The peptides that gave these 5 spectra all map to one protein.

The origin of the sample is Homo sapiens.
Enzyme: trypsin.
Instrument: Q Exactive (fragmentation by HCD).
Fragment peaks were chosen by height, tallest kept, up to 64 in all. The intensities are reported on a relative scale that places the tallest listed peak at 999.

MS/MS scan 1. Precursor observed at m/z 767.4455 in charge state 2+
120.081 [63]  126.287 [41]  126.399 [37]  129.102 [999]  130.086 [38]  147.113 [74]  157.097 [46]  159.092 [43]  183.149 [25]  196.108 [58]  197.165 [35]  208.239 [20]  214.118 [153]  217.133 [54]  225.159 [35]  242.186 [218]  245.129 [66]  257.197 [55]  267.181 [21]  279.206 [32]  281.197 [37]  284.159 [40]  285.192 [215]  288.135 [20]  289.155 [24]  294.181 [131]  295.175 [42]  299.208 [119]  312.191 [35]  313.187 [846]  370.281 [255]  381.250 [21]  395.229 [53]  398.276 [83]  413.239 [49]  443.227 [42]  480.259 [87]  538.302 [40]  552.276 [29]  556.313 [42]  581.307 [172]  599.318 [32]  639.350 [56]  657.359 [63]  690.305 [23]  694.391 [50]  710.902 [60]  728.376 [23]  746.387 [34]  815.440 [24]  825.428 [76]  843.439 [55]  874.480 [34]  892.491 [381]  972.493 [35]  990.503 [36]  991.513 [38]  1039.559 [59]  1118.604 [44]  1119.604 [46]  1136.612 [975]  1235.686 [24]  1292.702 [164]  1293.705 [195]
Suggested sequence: IKGVPFPTLTWFK 99%
Ions assigned:
120.081	immonium F
129.102	y1-H2O
130.086	y1-NH3
147.113	y1
157.097	int. GV
159.092	immonium W
217.133	int. PF-CO
225.159	b2-NH3
242.186	b2
245.129	int. PF
281.197	b3-H2O
285.192	int. KGV
288.135	int. TW
294.181	y2
299.208	b3
312.191	int. PTL
313.187	b6-NH3²⁺
370.281	a4
381.250	b4-NH3
398.276	b4
413.239	int. PTLT
443.227	int. PFPT
480.259	y3
556.313	int. PFPTL
581.307	y4
599.318	int. PTLTW
657.359	int. PFPTLT
694.391	y5
710.902	y12²⁺
746.387	int. PTLTWF
874.480	y7-H2O
892.491	y7
1039.559	y8
1118.604	y9-H2O
1119.604	y9-H2O iso1
1136.612	y9
1235.686	y10
1292.702	y11
1293.705	y11 iso1

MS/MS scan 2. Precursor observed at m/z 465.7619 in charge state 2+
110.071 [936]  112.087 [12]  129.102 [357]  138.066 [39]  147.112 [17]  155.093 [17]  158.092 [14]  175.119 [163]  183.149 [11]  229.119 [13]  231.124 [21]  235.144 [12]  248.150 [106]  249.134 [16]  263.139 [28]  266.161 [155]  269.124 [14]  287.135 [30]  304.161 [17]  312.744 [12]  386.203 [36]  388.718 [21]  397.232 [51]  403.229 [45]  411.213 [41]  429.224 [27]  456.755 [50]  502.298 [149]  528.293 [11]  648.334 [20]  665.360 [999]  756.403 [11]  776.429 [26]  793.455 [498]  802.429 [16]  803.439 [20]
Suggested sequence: HKYVVER 99%
Ions assigned:
110.071	immonium H
112.087	immonium R-NH3
158.092	y1-NH3
175.119	y1
229.119	int. VE
235.144	int. YV-CO
248.150	b2-H2O
249.134	b2-NH3
263.139	int. YV
266.161	b2
287.135	y2-NH3
304.161	y2
386.203	y3-NH3
388.718	y6-NH3²⁺
397.232	y6²⁺
403.229	y3
411.213	b3-H2O
429.224	b3
456.755	precursor-H2O²⁺
502.298	y4
528.293	b4
648.334	y5-NH3
665.360	y5
756.403	b6
776.429	y6-NH3
793.455	y6

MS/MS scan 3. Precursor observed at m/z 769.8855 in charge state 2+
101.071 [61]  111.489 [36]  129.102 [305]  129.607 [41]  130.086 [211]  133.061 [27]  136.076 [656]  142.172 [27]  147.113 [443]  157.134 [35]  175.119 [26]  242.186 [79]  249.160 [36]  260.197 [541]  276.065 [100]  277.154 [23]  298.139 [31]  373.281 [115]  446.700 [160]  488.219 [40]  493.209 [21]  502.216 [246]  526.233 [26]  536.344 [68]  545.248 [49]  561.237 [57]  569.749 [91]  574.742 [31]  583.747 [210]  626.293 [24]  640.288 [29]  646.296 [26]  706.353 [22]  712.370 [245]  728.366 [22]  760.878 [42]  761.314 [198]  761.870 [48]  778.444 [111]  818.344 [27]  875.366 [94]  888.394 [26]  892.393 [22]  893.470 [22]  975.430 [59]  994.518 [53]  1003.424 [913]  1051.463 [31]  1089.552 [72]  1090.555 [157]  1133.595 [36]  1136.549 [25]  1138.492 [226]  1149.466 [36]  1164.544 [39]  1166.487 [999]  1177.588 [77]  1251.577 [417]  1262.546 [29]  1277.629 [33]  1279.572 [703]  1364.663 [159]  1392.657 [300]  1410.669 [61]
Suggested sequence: DC[Carbamidomethyl]IRTDGGQYILK 99%
Ions assigned:
101.071	immonium Q
129.102	y1-H2O
130.086	y1-NH3
136.076	immonium Y
147.113	y1
242.186	y2-H2O
249.160	int. YI-CO
260.197	y2
276.065	b2
277.154	int. YI
373.281	y3
493.209	b9-H2O²⁺
502.216	b9²⁺
536.344	y4
545.248	b4
574.742	b10-H2O²⁺
583.747	b10²⁺
640.288	b11²⁺
646.296	b5
712.370	y12²⁺
760.878	precursor-H2O²⁺
778.444	y7
818.344	b7
875.366	b8
893.470	y8
975.430	a9
994.518	y9
1003.424	b9
1133.595	y10-NH3
1138.492	a10
1149.466	b10-NH3
1166.487	b10
1251.577	a11
1262.546	b11-NH3
1279.572	b11
1364.663	a12
1392.657	b12

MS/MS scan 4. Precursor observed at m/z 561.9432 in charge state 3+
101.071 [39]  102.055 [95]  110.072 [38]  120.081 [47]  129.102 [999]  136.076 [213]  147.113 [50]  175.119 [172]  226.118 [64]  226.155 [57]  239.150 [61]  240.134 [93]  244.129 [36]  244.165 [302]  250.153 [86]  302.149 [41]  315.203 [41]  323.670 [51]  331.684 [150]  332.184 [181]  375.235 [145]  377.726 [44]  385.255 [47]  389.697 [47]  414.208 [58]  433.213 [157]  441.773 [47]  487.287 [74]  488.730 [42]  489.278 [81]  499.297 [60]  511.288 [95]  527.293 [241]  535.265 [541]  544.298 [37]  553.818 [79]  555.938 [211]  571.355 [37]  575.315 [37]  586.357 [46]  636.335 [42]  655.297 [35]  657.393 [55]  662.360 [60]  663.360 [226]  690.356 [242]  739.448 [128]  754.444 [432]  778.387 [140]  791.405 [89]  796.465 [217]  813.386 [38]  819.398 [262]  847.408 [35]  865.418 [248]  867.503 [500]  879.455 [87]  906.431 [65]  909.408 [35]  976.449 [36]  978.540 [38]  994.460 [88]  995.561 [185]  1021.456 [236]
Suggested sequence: AGREIYESDKC[Carbamidomethyl]SIR 99%
Ions assigned:
101.071	a2
102.055	immonium E
136.076	immonium Y
175.119	y1
244.129	int. DK
323.670	y5-NH3²⁺
332.184	y5²⁺
375.235	y3
389.697	y6²⁺
414.208	b4
433.213	y7²⁺
488.730	y8-H2O²⁺
499.297	a5
527.293	b5
535.265	y4
555.938	precursor-H2O³⁺
655.297	b11²⁺
662.360	a6
663.360	y5
690.356	b6
778.387	y6
791.405	a7
819.398	b7
847.408	y7-H2O
865.418	y7
906.431	b8
976.449	y8-H2O
994.460	y8
1021.456	b9
Further peaks fit a co-eluting peptide: KQAGPASVPLR (2+, m/z 562.33): y3 385.255, y5 571.355, y7 739.448, y8 796.465, y9 867.503, y10 995.561

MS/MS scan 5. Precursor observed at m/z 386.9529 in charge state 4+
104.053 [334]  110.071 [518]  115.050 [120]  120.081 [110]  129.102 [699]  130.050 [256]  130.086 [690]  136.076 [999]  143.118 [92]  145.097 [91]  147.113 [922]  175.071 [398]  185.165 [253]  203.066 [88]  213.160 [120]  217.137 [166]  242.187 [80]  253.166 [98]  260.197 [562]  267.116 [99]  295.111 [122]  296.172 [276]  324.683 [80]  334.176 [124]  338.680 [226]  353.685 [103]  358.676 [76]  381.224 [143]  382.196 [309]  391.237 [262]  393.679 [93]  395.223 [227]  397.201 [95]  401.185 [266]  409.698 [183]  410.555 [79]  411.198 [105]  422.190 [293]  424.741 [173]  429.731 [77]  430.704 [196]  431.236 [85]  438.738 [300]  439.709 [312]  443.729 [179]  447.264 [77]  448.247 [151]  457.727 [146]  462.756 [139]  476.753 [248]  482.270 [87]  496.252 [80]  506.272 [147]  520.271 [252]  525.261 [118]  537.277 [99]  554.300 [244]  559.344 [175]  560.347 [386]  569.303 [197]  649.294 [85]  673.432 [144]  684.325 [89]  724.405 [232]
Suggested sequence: DSLRPDHGLYMIK 99%
Ions assigned:
104.053	immonium M
110.071	immonium H
129.102	y1-H2O
130.086	y1-NH3
136.076	immonium Y
147.113	y1
175.071	a2
203.066	b2
242.187	y2-H2O
260.197	y2
267.116	int. YM-CO
295.111	int. YM
334.176	int. GLY
391.237	y3
410.555	y10³⁺
411.198	b7²⁺
430.704	b8-H2O²⁺
431.236	y7²⁺
439.709	b8²⁺
448.247	y11³⁺
482.270	int. LRPD
496.252	b9²⁺
537.277	y9²⁺
554.300	y4
569.303	b5
684.325	b6
724.405	y6

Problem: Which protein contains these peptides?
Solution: Titin (TTN, Q8WZ42).